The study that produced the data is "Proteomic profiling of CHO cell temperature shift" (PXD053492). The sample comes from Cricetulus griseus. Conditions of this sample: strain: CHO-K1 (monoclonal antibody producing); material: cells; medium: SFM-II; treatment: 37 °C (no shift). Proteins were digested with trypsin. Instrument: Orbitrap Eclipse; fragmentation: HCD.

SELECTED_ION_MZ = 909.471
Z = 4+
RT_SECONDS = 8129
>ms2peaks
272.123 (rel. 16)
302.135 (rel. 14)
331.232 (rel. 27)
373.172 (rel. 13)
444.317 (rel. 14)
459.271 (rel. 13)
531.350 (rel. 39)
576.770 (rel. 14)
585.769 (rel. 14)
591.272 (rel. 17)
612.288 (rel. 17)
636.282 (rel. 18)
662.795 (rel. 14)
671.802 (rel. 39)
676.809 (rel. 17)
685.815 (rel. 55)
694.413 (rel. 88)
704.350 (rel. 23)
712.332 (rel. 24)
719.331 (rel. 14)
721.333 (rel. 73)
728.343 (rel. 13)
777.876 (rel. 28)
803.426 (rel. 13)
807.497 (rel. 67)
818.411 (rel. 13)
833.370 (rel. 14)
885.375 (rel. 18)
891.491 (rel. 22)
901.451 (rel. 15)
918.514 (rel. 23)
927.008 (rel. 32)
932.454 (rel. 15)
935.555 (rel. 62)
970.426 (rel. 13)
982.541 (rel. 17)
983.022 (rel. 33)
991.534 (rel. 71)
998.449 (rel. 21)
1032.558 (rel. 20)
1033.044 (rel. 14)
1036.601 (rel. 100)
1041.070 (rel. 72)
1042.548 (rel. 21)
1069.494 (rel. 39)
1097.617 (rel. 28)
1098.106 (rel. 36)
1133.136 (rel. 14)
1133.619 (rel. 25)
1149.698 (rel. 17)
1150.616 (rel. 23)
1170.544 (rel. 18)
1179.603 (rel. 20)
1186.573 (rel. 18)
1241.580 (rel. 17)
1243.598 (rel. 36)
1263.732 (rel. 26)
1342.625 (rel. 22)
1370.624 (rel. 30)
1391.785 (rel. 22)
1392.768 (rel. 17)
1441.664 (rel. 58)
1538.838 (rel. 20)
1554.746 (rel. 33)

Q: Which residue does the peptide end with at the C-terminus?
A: K (lysine).

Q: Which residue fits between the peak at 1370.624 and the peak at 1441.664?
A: Peak-to-peak difference 71.040; matches alanine (A), residue mass 71.037.

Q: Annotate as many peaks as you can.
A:
  272.12 AEA internal
  302.14 b3
  331.23 y3
  373.17 ATAE internal
  444.32 y4
  459.27 y8-H2O^2
  531.35 y5
  576.77 b11-H2O^2
  585.77 b11^2
  612.29 b12-H2O^2
  676.81 b13-H2O^2
  685.82 b13^2
  694.41 y6
  712.33 b14-H2O^2
  721.33 b14^2
  777.88 b15^2
  807.50 y7
  818.41 b16-H2O^2
  885.38 b8
  891.49 y15^2
  927.01 y16^2
  935.56 y8
  983.02 y17-NH3^2
  991.53 y17^2
  998.45 b9
  1032.56 y18-NH3^2
  1036.60 y9
  1041.07 y18^2
  1069.49 b10
  1097.62 y19^2
  1133.14 y20^2
  1149.70 y10
  1170.54 b11
  1186.57 b22^2
  1241.58 b12
  1243.60 b23^2
  1263.73 y11
  1342.63 a13
  1370.62 b13
  1391.79 y12
  1441.66 b14
  1538.84 y13
  1554.75 b15

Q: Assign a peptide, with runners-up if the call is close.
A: VSDDTVMHLATAEALVEADKFQNLTQLYSLLAK [99%]

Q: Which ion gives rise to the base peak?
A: That peak, m/z 1036.601, is y9: the last 9 residues (TQLYSLLAK), charge 1+.

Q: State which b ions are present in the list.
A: b3, b8, b9, b10, b11, b12, b13, b14, b15, b22 and b23.

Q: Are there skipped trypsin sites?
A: Yes, 1: after K20.